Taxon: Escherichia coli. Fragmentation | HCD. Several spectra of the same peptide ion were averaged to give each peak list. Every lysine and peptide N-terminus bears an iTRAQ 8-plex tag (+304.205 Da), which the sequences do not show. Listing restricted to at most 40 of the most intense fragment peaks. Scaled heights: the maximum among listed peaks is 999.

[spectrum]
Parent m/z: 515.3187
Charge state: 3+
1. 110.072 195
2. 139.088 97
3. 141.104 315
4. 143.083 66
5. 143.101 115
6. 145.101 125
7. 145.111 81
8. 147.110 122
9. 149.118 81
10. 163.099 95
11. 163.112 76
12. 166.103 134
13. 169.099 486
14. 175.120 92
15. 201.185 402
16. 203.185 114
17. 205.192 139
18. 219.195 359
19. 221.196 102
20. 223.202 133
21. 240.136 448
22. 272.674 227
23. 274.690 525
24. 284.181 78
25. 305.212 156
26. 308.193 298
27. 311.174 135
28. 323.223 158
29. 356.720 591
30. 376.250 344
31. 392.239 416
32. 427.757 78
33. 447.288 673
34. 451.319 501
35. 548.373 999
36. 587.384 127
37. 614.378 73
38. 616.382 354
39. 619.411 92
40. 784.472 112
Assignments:
  240.136 int APA
  274.690 y2(2+)
  305.212 intact tag
  311.174 int APAA
  376.250 b1
  447.288 b2
  451.319 y1
  548.373 y2
  619.411 y3
Sequences that fit:
1. AAPAPAAAAPK (very strong, 99%)
Modifications: only the fixed ones; Formula: C56[13C]14H118N18[15N]2O18; Calculated monoisotopic mass: 1542.9343 Da; Matched intensity: 40%; Bonds covered: 5 of 10; Protein match: PTS system mannose-specific EIIAB component (manX, P69797); Order not shown by the fragments: P3-A8